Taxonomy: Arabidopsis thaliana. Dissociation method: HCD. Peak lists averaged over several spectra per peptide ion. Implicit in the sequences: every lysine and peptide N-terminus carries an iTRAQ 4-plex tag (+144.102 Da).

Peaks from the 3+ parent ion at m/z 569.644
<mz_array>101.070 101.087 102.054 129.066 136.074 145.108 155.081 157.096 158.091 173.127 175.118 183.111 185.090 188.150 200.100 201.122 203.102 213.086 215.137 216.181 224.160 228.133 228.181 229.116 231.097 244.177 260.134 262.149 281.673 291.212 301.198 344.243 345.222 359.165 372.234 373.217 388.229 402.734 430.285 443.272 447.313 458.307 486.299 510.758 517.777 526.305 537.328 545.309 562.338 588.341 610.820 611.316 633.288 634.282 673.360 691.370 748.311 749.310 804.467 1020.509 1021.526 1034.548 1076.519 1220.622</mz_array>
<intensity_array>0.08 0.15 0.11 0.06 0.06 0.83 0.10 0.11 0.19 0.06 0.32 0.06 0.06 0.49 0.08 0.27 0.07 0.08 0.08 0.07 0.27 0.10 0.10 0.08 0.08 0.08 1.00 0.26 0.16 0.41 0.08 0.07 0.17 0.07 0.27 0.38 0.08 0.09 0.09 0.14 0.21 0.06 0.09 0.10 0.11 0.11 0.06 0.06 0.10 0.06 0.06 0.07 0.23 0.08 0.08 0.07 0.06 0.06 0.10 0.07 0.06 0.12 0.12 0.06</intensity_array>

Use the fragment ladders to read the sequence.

The precursor at m/z 569.644, charge 3+, has a neutral mass of 1705.910 Da.

y ladder, read from the C-terminal end, beginning with water plus a proton (19.018):
y1 291.212: +272.194 = K(+144.10)
y2 447.313: +156.101 = R
y3 562.338: +115.025 = D
y4 691.370: +129.032 = E
y5 804.467: +113.097 = L/I
y7 1034.548: +230.081 = a mass that would fit E + T
End of the y ladder to MH+: 672.37 = an open gap

From a start of one proton (1.007), the b ions read from the N-terminal end:
b1 244.177: +243.170 = V with the terminal +144.10
b2 301.198: +57.021 = G
b3 372.234: +71.036 = A
b4 443.272: +71.038 = A
b6 673.360: +230.088 = a mass that would fit E + T

Sequence with mass gaps: VGAA(230.088 Da)(230.081 Da)LEDRK. L stands for leucine or isoleucine, which have the same mass.

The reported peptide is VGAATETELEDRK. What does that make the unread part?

TE accounts for the 230.088 gap (calc. 230.090).
TE accounts for the 230.081 gap (calc. 230.090).
Calculated mass 1705.909 Da; observed 1705.910 Da.

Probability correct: 0.99
Fragment ions:
  102.054 immonium E
  145.108 cleaved tag
  200.100 int. GAA
  216.181 a1+
  224.160 y2++
  244.177 b1+
  281.673 y3++
  291.212 y1+
  301.198 b2+
  344.243 a3+
  372.234 b3+
  402.734 y5++
  430.285 y2-NH3+
  443.272 b4+
  447.313 y2+
  517.777 y7++
  526.305 b5-H2O+
  545.309 y3-NH3+
  562.338 y3+
  673.360 b6+
  691.370 y4+
  804.467 y5+
  1034.548 y7+